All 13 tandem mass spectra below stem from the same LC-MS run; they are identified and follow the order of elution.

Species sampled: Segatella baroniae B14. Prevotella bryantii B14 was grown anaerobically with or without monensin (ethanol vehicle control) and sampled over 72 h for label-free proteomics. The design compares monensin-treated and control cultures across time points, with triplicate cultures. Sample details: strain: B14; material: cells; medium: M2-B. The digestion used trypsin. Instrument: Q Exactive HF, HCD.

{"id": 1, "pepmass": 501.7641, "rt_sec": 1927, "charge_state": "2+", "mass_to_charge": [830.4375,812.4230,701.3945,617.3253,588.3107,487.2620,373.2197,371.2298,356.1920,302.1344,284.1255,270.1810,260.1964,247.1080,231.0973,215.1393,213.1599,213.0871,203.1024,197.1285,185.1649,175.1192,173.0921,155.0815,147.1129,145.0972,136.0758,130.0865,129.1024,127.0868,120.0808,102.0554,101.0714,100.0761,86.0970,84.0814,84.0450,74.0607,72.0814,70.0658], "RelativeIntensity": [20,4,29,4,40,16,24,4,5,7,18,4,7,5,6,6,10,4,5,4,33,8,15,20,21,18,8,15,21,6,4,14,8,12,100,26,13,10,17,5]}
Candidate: ATELTNPTR, high
Calculated monoisotopic mass: 1001.5142 Da | Organism: Segatella baroniae | Stretches of unproven order: A1-T2, P7-T8
Peak identities:
70.0658	P immonium
74.0607	T immonium
84.0450	E-H2O immonium
86.0970	L/I immonium
102.0554	E immonium
145.0972	a(2)
155.0815	b(2)-H2O
173.0921	b(2)
175.1192	y(1)
197.1285	internal LT-H2O
203.1024	internal TE-CO
213.0871	internal TE-H2O
215.1393	internal LT
231.0973	internal TE
284.1255	b(3)-H2O
302.1344	b(3)
356.1920	y(3)-NH3
373.2197	y(3)
487.2620	y(4)
588.3107	y(5)
701.3945	y(6)
812.4230	y(7)-H2O
830.4375	y(7)

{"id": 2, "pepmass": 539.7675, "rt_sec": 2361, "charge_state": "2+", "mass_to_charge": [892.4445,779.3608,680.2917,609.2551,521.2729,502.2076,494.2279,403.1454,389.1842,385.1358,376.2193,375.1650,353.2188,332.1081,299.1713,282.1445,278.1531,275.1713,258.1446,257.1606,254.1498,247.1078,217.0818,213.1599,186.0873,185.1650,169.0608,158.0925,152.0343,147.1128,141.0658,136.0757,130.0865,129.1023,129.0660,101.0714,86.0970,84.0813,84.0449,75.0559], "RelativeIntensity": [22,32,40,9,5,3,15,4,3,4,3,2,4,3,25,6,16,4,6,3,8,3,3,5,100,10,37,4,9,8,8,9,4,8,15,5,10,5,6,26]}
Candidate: GQLVADSEMK as its M+1 isotope, high
Calculated monoisotopic mass: 1076.5172 Da | Organism: Segatella baroniae | Stretches of unproven order: G1-Q2, S7-E8
Peak identities:
84.0449	E-H2O immonium
84.0813	K-NH3 immonium
86.0970	L/I immonium
101.0714	Q immonium
129.1023	y(1)-H2O
130.0865	y(1)-NH3
147.1128	y(1)
158.0925	a(2)
169.0608	b(2)-NH3
185.1650	internal LV-CO
186.0873	b(2)
213.1599	internal LV
217.0818	internal SE
278.1531	y(2)
282.1445	b(3)-NH3
299.1713	b(3)
332.1081	internal DSE
389.1842	y(3)-H2O
403.1454	internal ADSE
494.2279	y(4)
609.2551	y(5)
680.2917	y(6)
779.3608	y(7)
892.4445	y(8)

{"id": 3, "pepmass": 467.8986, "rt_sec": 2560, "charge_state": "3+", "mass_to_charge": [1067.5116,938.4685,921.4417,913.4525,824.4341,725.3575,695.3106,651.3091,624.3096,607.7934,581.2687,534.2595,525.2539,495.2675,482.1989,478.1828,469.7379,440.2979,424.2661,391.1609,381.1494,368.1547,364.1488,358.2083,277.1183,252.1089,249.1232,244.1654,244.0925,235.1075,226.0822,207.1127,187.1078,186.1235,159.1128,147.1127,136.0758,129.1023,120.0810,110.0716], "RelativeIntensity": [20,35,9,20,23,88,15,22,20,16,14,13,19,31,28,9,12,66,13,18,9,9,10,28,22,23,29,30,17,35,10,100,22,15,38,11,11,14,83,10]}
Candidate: VSFENVTEHNPK as its M+1 isotope, high
Calculated monoisotopic mass: 1399.6732 Da | Organism: Segatella baroniae | Stretches of unproven order: N5-V6
Peak identities:
110.0716	H immonium
120.0810	F immonium
129.1023	y(1)-H2O
147.1127	y(1)
159.1128	a(2)
187.1078	b(2)
207.1127	internal SF-CO
226.0822	internal EN-H2O
235.1075	internal SF
244.0925	internal EN
244.1654	y(2)
249.1232	internal FE-CO
252.1089	internal HN
277.1183	internal FE
358.2083	y(3)
364.1488	internal SFE
368.1547	internal TEH
381.1494	internal EHN
391.1609	internal FEN
469.7379	y(8)++
482.1989	internal TEHN
495.2675	y(4)
525.2539	y(9)-H2O++
534.2595	y(9)++
607.7934	y(10)++
624.3096	y(5)
651.3091	y(11)++
725.3575	y(6)
921.4417	y(8)-NH3
938.4685	y(8)
1067.5116	y(9)

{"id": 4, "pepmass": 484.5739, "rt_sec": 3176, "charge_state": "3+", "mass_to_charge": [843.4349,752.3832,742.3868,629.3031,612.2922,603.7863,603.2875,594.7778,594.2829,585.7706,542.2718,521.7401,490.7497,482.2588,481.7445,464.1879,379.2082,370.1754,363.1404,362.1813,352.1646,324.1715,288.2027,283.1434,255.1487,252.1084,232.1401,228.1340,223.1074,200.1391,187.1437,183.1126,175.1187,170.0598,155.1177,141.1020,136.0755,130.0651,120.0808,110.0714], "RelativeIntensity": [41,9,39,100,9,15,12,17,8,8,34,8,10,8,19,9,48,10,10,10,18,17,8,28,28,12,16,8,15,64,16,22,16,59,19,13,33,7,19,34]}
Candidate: NLENHTISYFGR as its M+1 isotope, high
Calculated monoisotopic mass: 1449.7001 Da | Organism: Segatella baroniae | Stretches of unproven order: N1-L2, E3-N4
Peak identities:
110.0714	H immonium
120.0808	F immonium
136.0755	Y immonium
175.1187	y(1)
200.1391	a(2)
228.1340	b(2)
232.1401	y(2)
252.1084	internal NH
362.1813	y(3)-NH3
379.2082	y(3)
481.7445	y(8)-H2O++
490.7497	y(8)++
542.2718	y(4)
603.2875	y(10)-H2O++
603.7863	y(10)-H2O++ iso1
612.2922	y(10)++
629.3031	y(5)
742.3868	y(6)
843.4349	y(7)

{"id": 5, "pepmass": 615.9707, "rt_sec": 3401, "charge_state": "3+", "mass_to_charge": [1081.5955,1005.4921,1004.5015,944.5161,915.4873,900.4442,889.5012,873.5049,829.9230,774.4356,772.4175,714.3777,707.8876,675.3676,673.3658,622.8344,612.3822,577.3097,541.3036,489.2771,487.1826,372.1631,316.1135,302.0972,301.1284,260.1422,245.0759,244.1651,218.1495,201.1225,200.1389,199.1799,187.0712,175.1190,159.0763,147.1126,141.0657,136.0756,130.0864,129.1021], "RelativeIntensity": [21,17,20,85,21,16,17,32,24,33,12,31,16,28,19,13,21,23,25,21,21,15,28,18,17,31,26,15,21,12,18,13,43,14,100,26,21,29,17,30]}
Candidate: DADEAVYHAVVTEQVAK as its M+1 isotope, high
Calculated monoisotopic mass: 1843.8952 Da | Organism: Segatella baroniae | Stretches of unproven order: D1-A2, A5-V6, H8-A9, T12-V15
Peak identities:
129.1021	y(1)-H2O
130.0864	y(1)-NH3
136.0756	Y immonium
147.1126	y(1)
159.0763	a(2)
187.0712	b(2)
200.1389	y(2)-H2O
201.1225	y(2)-NH3
218.1495	y(2)
245.0759	internal DE
301.1284	internal YH
302.0972	b(3)
316.1135	internal ADE
541.3036	y(10)++
622.8344	y(11)++
675.3676	y(6)
707.8876	y(13)++
774.4356	y(7)
829.9230	y(15)++
873.5049	y(8)
1081.5955	y(10)

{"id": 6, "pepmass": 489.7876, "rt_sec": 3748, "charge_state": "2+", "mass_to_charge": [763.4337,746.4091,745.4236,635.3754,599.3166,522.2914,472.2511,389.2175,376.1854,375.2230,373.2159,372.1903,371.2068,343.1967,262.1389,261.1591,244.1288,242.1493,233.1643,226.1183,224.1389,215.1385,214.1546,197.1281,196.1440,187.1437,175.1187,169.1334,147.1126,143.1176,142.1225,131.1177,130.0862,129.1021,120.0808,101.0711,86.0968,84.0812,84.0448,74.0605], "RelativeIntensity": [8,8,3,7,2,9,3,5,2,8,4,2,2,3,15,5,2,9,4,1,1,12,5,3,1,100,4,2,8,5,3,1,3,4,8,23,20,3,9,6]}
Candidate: TLQIFIDK as its M+1 isotope, high
Calculated monoisotopic mass: 976.5593 Da | Organism: Segatella baroniae | Stretches of unproven order: T1-L2
Peak identities:
74.0605	a(1)
84.0448	Q-NH3 immonium
84.0812	K-NH3 immonium
86.0968	L/I immonium
101.0711	Q immonium
120.0808	F immonium
129.1021	y(1)-H2O
130.0862	y(1)-NH3
147.1126	y(1)
187.1437	a(2)
197.1281	b(2)-H2O
214.1546	internal LQ-CO
215.1385	b(2)
233.1643	internal IF-CO
242.1493	internal LQ
244.1288	y(2)-H2O
261.1591	internal IF
262.1389	y(2)
343.1967	b(3)
373.2159	y(6)-H2O++
375.2230	y(3)
376.1854	internal FID
389.2175	internal QIF
522.2914	y(4)
635.3754	y(5)
745.4236	y(6)-H2O
746.4091	y(6)-NH3
763.4337	y(6)

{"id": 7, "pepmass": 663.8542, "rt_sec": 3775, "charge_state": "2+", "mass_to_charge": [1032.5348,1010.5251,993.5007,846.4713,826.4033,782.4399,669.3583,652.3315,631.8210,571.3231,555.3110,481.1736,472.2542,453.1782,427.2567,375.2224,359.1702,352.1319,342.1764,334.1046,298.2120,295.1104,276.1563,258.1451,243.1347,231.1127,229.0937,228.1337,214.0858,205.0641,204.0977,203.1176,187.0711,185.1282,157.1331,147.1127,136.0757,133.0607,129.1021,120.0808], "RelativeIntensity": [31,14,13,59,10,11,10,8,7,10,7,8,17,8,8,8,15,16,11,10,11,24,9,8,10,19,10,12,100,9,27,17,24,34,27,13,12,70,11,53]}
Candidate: ALLEQNLNNLAN, high
Calculated monoisotopic mass: 1325.6939 Da | Organism: Segatella baroniae | Stretches of unproven order: A1-L2
Peak identities:
133.0607	y(1)
157.1331	a(2)
185.1282	b(2)
187.0711	y(2)-NH3
204.0977	y(2)
298.2120	b(3)
342.1764	internal NLN
427.2567	b(4)
555.3110	b(5)
652.3315	b(6)-NH3
669.3583	b(6)
782.4399	b(7)
993.5007	b(9)-NH3
1010.5251	b(9)

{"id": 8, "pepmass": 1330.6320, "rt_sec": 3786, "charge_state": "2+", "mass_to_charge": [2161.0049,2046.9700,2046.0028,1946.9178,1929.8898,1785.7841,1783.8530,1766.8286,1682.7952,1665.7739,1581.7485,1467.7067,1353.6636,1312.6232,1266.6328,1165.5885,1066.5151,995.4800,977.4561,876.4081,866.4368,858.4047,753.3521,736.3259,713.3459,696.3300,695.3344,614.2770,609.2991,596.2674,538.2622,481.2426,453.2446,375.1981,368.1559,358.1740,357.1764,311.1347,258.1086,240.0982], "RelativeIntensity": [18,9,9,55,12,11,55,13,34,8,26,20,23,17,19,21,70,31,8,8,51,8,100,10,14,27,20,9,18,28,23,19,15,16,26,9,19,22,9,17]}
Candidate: EQAGIDVYTTNNSTVAEIGSAYNNK as its M+1 isotope, high
Calculated monoisotopic mass: 2658.2409 Da | Organism: Segatella baroniae | Stretches of unproven order: E1-Q2, A3-I5, N23-K25
Peak identities:
240.0982	b(2)-H2O
258.1086	b(2)
311.1347	b(3)-H2O
357.1764	internal AGID
358.1740	y(3)-NH3
368.1559	b(4)-H2O
375.1981	y(3)
481.2426	b(5)-H2O
538.2622	y(4)
596.2674	b(6)-H2O
609.2991	y(5)
614.2770	b(6)
695.3344	b(7)-H2O
696.3300	y(6)
713.3459	b(7)
736.3259	y(7)-NH3
753.3521	y(7)
858.4047	b(8)-H2O
866.4368	y(8)
876.4081	b(8)
977.4561	b(9)
995.4800	y(9)
1066.5151	y(10)
1165.5885	y(11)
1266.6328	y(12)
1353.6636	y(13)
1467.7067	y(14)
1581.7485	y(15)
1665.7739	y(16)-NH3
1682.7952	y(16)
1766.8286	y(17)-NH3
1783.8530	y(17)
1929.8898	y(18)-NH3
1946.9178	y(18)
2161.0049	y(20)

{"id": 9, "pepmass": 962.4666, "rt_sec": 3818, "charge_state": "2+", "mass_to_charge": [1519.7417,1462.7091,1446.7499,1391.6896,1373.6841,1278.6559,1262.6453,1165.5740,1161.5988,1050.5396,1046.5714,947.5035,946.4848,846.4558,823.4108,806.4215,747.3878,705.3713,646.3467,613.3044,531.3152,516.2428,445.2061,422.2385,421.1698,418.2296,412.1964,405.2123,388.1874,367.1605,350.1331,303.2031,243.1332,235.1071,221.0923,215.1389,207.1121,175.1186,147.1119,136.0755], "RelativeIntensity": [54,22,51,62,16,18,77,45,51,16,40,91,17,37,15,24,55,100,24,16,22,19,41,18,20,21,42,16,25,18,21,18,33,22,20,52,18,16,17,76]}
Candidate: YADQPAIN(+0.98)NIALYAEEK, fairly high
Calculated monoisotopic mass: 1922.9262 Da | Organism: Segatella baroniae | Stretches of unproven order: Y1-A2, P5-A6, N9-I10, A11-A14
Peak identities:
136.0755	Y immonium
147.1119	y(1)
207.1121	a(2)
235.1071	b(2)
350.1331	b(3)
823.4108	y(7)
1050.5396	y(9)
1165.5740	y(10)
1278.6559	y(11)
1446.7499	y(13)
1519.7417	b(14)

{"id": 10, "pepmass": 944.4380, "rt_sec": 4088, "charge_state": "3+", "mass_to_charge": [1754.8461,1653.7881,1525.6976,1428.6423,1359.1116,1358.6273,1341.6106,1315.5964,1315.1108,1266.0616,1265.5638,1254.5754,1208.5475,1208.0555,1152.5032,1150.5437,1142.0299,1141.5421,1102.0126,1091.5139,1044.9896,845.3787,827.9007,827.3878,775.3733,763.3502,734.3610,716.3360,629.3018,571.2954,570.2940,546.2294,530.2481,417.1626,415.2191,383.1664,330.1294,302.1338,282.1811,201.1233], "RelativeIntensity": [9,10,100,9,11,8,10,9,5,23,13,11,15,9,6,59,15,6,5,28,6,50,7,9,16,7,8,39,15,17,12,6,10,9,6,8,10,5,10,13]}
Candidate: LSVDDPNGNYTKPSSYFVESGSYFR as its M+2 isotope, high
Calculated monoisotopic mass: 2828.2930 Da | Organism: Segatella baroniae | Stretches of unproven order: G8-Y10, F17-V18, G21-R25
Peak identities:
201.1233	b(2)
282.1811	b(3)-H2O
302.1338	internal SVD
330.1294	internal VDD
383.1664	internal PNGN
415.2191	b(4)
417.1626	internal SVDD
530.2481	b(5)
546.2294	internal PNGNY
629.3018	y(5)
716.3360	y(6)
763.3502	y(13)++
827.3878	y(14)++
845.3787	y(7)
1044.9896	y(18)++
1091.5139	y(9)
1102.0126	y(19)++
1141.5421	y(20)-H2O++
1142.0299	y(20)-NH3++
1150.5437	y(20)++
1208.0555	y(21)++
1208.5475	y(21)++ iso1
1254.5754	y(10)
1265.5638	y(22)++
1266.0616	y(22)++ iso1
1315.1108	y(23)++
1341.6106	y(11)
1358.6273	y(24)++
1428.6423	y(12)
1525.6976	y(13)
1653.7881	y(14)
1754.8461	y(15)

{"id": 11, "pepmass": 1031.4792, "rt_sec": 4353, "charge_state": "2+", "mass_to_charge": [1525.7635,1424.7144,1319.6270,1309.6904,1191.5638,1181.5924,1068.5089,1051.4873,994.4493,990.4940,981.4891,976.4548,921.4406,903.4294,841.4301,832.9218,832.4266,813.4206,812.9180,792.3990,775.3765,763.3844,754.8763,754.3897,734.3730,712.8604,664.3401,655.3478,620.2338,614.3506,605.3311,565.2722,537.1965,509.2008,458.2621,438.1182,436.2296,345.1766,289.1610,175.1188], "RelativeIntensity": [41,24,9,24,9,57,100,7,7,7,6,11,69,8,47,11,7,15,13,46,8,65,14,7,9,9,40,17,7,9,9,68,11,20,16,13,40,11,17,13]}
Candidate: ATGC(+47.98)GVTDKLFEQVEFNR, fairly high
Calculated monoisotopic mass: 2060.9473 Da | Organism: Segatella baroniae | Stretches of unproven order: A1-C4
Peak identities:
175.1188	y(1)
289.1610	y(2)
345.1766	internal TDK
436.2296	y(3)
458.2621	internal TDKL
509.2008	a(6)
537.1965	b(6)
565.2722	y(4)
620.2338	b(7)-H2O
655.3478	y(10)++
664.3401	y(5)
712.8604	y(11)++
754.8763	y(12)-NH3++
763.3844	y(12)++
775.3765	y(6)-NH3
792.3990	y(6)
812.9180	y(13)++
813.4206	y(13)++ iso1
832.4266	y(14)-H2O++
832.9218	y(14)-NH3++
841.4301	y(14)++
903.4294	y(7)-H2O
921.4406	y(7)
994.4493	b(10)
1051.4873	y(8)-NH3
1068.5089	y(8)
1181.5924	y(9)
1309.6904	y(10)
1424.7144	y(11)
1525.7635	y(12)

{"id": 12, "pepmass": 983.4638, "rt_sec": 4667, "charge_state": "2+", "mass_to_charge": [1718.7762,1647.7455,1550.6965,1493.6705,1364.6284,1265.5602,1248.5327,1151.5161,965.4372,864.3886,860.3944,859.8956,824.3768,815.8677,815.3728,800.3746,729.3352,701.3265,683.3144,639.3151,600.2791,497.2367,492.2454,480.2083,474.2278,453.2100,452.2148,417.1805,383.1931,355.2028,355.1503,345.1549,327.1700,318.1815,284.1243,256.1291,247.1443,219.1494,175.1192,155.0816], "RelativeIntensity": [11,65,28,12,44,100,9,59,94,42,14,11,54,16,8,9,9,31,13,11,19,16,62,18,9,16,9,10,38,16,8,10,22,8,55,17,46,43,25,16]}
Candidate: VFAPGEVNWTYTFYDR as its M+1 isotope, high
Calculated monoisotopic mass: 1963.9105 Da | Organism: Segatella baroniae | Stretches of unproven order: V1-F2, Y14-D15
Peak identities:
155.0816	internal PG
175.1192	y(1)
219.1494	a(2)
247.1443	b(2)
284.1243	internal PGE
318.1815	b(3)
383.1931	internal PGEV
453.2100	y(3)
497.2367	internal PGEVN
600.2791	y(4)
683.3144	y(5)-H2O
701.3265	y(5)
815.3728	y(13)-H2O++
815.8677	y(13)-NH3++
824.3768	y(13)++
859.8956	y(14)++
860.3944	y(14)++ iso1
864.3886	y(6)
965.4372	y(7)
1151.5161	y(8)
1248.5327	y(9)-NH3
1265.5602	y(9)
1364.6284	y(10)
1493.6705	y(11)
1550.6965	y(12)
1647.7455	y(13)
1718.7762	y(14)

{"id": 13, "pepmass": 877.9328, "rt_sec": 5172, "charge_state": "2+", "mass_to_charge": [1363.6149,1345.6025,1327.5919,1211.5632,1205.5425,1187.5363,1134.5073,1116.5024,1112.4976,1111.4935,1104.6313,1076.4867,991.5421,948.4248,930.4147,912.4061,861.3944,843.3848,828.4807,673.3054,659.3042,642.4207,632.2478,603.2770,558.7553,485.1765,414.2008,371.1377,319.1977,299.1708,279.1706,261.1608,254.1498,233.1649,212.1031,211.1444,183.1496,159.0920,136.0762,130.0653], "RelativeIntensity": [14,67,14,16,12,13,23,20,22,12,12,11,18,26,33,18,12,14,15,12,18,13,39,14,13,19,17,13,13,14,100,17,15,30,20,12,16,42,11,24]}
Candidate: IGQDGSTTTSWAGTLFL, high
Calculated monoisotopic mass: 1753.8523 Da | Organism: Segatella baroniae | Stretches of unproven order: I1-Q3, G5-T7, G13-T14, F16-L17
Peak identities:
159.0920	W immonium
261.1608	y(2)-H2O
279.1706	y(2)
299.1708	b(3)
414.2008	b(4)
659.3042	b(7)
843.3848	b(9)-H2O
861.3944	b(9)
930.4147	b(10)-H2O
948.4248	b(10)
1116.5024	b(11)-H2O
1134.5073	b(11)
1187.5363	b(12)-H2O
1205.5425	b(12)
1345.6025	b(14)-H2O
1363.6149	b(14)